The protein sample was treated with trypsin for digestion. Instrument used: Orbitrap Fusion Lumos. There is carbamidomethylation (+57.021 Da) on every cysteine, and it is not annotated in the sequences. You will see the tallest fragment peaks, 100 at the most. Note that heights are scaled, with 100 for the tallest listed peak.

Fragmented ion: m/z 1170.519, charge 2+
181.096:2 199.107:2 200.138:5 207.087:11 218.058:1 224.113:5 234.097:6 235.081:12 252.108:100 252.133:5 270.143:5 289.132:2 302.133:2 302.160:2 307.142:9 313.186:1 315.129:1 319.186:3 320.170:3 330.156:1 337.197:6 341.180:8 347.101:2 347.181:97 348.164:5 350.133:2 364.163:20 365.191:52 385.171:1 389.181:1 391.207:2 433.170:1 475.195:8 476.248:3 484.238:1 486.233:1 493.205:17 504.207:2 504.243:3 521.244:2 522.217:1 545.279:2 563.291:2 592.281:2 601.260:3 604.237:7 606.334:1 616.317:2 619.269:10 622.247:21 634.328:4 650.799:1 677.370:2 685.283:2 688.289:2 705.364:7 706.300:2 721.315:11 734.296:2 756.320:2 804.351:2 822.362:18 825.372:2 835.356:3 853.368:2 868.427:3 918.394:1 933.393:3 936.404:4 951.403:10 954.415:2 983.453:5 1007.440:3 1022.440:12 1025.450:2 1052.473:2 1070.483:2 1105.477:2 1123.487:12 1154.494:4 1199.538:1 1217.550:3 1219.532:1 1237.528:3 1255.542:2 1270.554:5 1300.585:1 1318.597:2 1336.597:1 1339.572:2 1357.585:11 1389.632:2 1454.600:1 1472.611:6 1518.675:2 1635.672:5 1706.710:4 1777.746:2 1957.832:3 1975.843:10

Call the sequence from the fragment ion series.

The precursor at m/z 1170.519 with charge 2+ has a neutral mass of 2339.023 Da.

The y-ion series, read from the C-terminus, with a start of 19.018 (water plus a proton):
y2 307.142: +288.124 = a gap that fits C(+57.02) + K (order open)
y3 364.163: +57.021 = G
y4 493.205: +129.042 = E
y5 622.247: +129.042 = E
y6 721.315: +99.068 = V
y7 822.362: +101.047 = T
y8 951.403: +129.041 = E
y9 1022.440: +71.037 = A
y10 1123.487: +101.047 = T
y11 1270.554: +147.067 = F
y12 1357.585: +87.031 = S
y13 1472.611: +115.026 = D
y14 1635.672: +163.061 = Y
y15 1706.710: +71.038 = A
y16 1777.746: +71.036 = A
y18 1975.843: +198.097 = a gap that fits P + T (order open)
Taking the last y ion from MH+ leaves 364.19 = a stretch of undetermined residues

The b-ion series, read from the N-terminus, with a start of 1.007 (one proton):
b2 252.108: +251.101 = a gap that fits H + N (order open)
b3 365.191: +113.083 = L/I
b5 563.291: +198.100 = a gap that fits P + T (order open)
b6 634.328: +71.037 = A
b7 705.364: +71.036 = A
b8 868.427: +163.063 = Y
b9 983.453: +115.026 = D
b10 1070.483: +87.030 = S
b11 1217.550: +147.067 = F
b12 1318.597: +101.047 = T
b13 1389.632: +71.035 = A
b14 1518.675: +129.043 = E

These steps get as far as [gap 251.101]L[gap 198.100]AAYDSFTAETVEEG[gap 288.124], leaving the gaps open. Any L could be I.

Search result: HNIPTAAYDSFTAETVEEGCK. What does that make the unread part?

- HN: calculated 251.102, observed 251.101
- PT: calculated 198.100, observed 198.100
- C(cam)K: calculated 288.126, observed 288.124
Total: 2339.038 Da calculated, 2339.023 Da from the precursor.

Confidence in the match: firm
Identified fragments: 181.096 -> internal PT-H2O, 199.107 -> internal PT, 218.058 -> internal GC, 224.113 -> a2, 234.097 -> b2-H2O, 235.081 -> b2-NH3, 252.108 -> b2, 252.133 -> internal PTA-H2O, 270.143 -> internal PTA, 289.132 -> y2-H2O, 302.133 -> internal TAE, 307.142 -> y2, 337.197 -> a3, 341.180 -> internal PTAA, 347.101 -> internal EGC, 347.181 -> b3-H2O, 348.164 -> b3-NH3, 350.133 -> internal AYD, 364.163 -> y3, 365.191 -> b3, 475.195 -> y4-H2O, 493.205 -> y4, 504.243 -> internal PTAAY, 545.279 -> b5-H2O, 563.291 -> b5, 604.237 -> y5-H2O, 606.334 -> a6, 616.317 -> b6-H2O, 619.269 -> internal PTAAYD, 622.247 -> y5, 634.328 -> b6, 650.799 -> b12-H2O++, 677.370 -> a7, 705.364 -> b7, 721.315 -> y6, 804.351 -> y7-H2O, 822.362 -> y7, 868.427 -> b8, 933.393 -> y8-H2O, 951.403 -> y8, 983.453 -> b9, 1022.440 -> y9, 1052.473 -> b10-H2O, 1070.483 -> b10, 1105.477 -> y10-H2O, 1123.487 -> y10, 1199.538 -> b11-H2O, 1217.550 -> b11, 1270.554 -> y11, 1300.585 -> b12-H2O, 1318.597 -> b12, 1339.572 -> y12-H2O, 1357.585 -> y12, 1389.632 -> b13, 1454.600 -> y13-H2O, 1472.611 -> y13, 1518.675 -> b14, 1635.672 -> y14, 1706.710 -> y15, 1777.746 -> y16, 1957.832 -> y18-H2O, 1975.843 -> y18